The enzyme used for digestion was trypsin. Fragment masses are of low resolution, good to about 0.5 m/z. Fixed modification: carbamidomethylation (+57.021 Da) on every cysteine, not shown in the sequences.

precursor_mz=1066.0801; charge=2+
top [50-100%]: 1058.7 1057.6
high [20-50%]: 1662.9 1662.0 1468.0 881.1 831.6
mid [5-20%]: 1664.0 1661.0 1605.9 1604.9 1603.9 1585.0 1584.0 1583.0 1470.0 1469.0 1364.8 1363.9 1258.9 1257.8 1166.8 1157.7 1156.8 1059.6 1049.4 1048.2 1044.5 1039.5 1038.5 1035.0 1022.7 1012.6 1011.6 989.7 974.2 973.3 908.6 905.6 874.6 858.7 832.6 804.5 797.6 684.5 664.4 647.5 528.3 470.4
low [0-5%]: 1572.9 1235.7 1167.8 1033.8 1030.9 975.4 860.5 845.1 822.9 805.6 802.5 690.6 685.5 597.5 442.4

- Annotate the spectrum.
  597.5 is y(5); 664.4 is b(6); 684.5 is y(6); 685.5 is y(6) iso1; 797.6 is y(7); 874.6 is b(8); 975.4 is b(9); 1156.8 is y(10); 1157.7 is y(10) iso1; 1257.8 is y(11); 1258.9 is y(11) iso1; 1468.0 is y(13); 1469.0 is y(13) iso1; 1583.0 is y(14); 1603.9 is a(15)

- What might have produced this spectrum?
  CTTSVDPITVPYLSPLVLR (high)

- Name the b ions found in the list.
  b6, b8 and b9.